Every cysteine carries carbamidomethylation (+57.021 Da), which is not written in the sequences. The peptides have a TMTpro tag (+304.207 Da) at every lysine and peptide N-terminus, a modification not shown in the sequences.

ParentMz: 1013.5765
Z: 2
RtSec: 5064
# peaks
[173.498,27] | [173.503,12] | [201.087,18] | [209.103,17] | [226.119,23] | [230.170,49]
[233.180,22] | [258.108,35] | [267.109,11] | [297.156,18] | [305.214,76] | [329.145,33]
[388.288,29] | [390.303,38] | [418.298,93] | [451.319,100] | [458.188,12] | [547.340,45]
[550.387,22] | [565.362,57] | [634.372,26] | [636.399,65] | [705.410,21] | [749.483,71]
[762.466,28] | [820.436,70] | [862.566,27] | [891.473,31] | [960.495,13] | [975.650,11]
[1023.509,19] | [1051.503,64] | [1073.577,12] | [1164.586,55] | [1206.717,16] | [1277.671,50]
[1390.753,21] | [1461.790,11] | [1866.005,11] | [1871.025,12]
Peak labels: y1 = 451.319, y2 = 565.362, y3 = 636.399, y4 = 749.483, y5 = 862.566, y6 = 975.650, y8 = 1206.717, b1 = 418.298, b2 = 547.340, b3 = 634.372, b4 = 705.410, b5 = 820.436, b6 = 891.473, b7 = 1051.503, b8 = 1164.586, b9 = 1277.671, b10 = 1390.753, b11 = 1461.790, a1 = 390.303, a7 = 1023.509, int ADA = 258.108, tag ion = 305.214
Peptide call: IESADACLILANK
Posterior probability: 99%
Chemical formula: C76[13C]14H154N18[15N]4O27S
Calculated mass: 2025.1426 Da
Precursor mass error: -2.0 ppm
Bonds covered: 12 of 12

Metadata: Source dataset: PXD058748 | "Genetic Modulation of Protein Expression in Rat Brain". The material is from Rattus norvegicus. Conditions of this sample: material: whole brain. Proteolytic enzyme: trypsin. Fragmentation: HCD; instrument: Orbitrap Fusion.